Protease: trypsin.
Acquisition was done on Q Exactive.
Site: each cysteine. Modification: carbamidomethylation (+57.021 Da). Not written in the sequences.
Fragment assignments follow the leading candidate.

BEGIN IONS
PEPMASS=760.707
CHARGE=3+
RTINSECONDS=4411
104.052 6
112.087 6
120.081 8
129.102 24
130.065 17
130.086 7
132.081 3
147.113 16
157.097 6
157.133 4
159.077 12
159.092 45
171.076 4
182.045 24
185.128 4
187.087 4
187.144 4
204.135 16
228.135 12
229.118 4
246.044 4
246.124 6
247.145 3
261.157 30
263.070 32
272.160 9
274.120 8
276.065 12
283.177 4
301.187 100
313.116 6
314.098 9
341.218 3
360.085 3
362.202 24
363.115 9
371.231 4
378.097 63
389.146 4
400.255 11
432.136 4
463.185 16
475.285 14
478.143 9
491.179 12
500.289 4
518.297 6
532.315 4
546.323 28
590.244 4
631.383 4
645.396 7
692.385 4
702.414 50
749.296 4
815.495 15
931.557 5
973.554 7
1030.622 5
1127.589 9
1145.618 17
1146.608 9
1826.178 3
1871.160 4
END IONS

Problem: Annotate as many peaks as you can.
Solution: y1 = 147.113; y2 = 261.157; y3 = 362.202; y4 = 475.285; y5 = 546.323; y6 = 645.396; y7 = 702.414; y8 = 815.495; y10 = 973.554; y12 = 1145.618; b2 = 159.077; b3 = 272.160; b7 = 749.296; y1-H2O = 129.102; y1-NH3 = 130.086; y12-H2O = 1127.589; internal GVA = 228.135; internal IGVA = 341.218; internal CMA = 363.115; internal TIGV = 371.231; internal IDC = 389.146; internal DCMA = 478.143; imm M = 104.052; imm W = 159.092

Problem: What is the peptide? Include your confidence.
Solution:
- SAIDCMASWIGDGTIGVALTNK - 99%
Another precursor seems to contribute: DM[+15.9949]DIVFLSALVPGK, 2+, precursor 760.91. Ions: y2 = 204.135; b2 = 263.070; y3 = 301.187; b3 = 378.097; y4 = 400.255; b4 = 491.179; b5 = 590.244; y9 = 931.557; y10 = 1030.622